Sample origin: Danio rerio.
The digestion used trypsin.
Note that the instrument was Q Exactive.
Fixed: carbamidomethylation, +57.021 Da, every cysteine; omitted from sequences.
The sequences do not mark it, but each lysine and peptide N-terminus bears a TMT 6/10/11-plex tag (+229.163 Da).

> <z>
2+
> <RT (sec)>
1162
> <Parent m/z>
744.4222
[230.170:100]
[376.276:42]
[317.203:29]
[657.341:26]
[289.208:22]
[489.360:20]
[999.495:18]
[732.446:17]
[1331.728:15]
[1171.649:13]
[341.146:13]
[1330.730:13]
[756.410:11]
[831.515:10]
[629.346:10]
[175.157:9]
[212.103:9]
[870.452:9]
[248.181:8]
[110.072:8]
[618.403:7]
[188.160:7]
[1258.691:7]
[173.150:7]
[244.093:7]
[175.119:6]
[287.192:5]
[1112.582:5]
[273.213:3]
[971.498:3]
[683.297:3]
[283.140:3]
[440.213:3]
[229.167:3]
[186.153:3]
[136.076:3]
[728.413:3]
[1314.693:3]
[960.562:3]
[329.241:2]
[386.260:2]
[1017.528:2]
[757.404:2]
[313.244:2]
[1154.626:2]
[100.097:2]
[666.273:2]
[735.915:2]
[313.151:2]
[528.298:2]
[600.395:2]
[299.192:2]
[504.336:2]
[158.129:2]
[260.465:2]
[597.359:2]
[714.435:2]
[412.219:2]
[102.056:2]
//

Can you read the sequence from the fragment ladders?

Precursor at m/z 744.4222 and 2+, hence neutral mass 1486.830 Da.

y-ion ladder, read starting at the C-terminus, from H2O plus a proton (19.018):
y1 376.276: +357.258 = K(+229.16)
y2 489.360: +113.084 = L/I
y3 618.403: +129.043 = E
y4 732.446: +114.043 = N
y5 831.515: +99.069 = V
y6 960.562: +129.047 = E
y8 1171.649: +211.087 = a gap (could be N + P, in either order)
Last y ion to MH+: 316.19 = S with the terminal +229.16

b ions, from the N-terminus, starting at a proton (1.007):
b1 317.203: +316.196 = S with the terminal +229.16
b3 528.298: +211.095 = a gap (could be N + P, in either order)
b4 657.341: +129.043 = E
b5 756.410: +99.069 = V
b6 870.452: +114.042 = N
b7 999.495: +129.043 = E
b8 1112.582: +113.087 = L/I
Whole peptide (MH+, less water) minus the last b ion: 357.24 = K(+229.16)

So far the sequence reads S[gap 211.095]EVNELK, with masses in place of the unread parts. Leu and Ile weigh the same, so both are written L.

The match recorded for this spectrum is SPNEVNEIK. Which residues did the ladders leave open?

211.095 = PN (calculated 211.096)
The whole peptide comes to 1486.840 Da, against 1486.830 measured.

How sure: 99%
Assigned peaks: tag ion 230.170, y(1) 376.276, b(1) 317.203, b(4) 657.341, a(1) 289.208, y(2) 489.360, b(7) 999.495, y(4) 732.446, y(8) 1171.649, int PNE 341.146, b(5) 756.410, y(5) 831.515, a(4) 629.346, int PN 212.103, b(6) 870.452, y(3) 618.403, int NE 244.093, b(8) 1112.582, a(7) 971.498, int PNEVNE 683.297, int PNEV 440.213, a(5) 728.413, y(6) 960.562, a(2) 386.260, y(8)-NH3 1154.626, precursor-NH3^2 735.915, b(3) 528.298, y(3)-H2O 600.395, y(4)-H2O 714.435, E immonium 102.056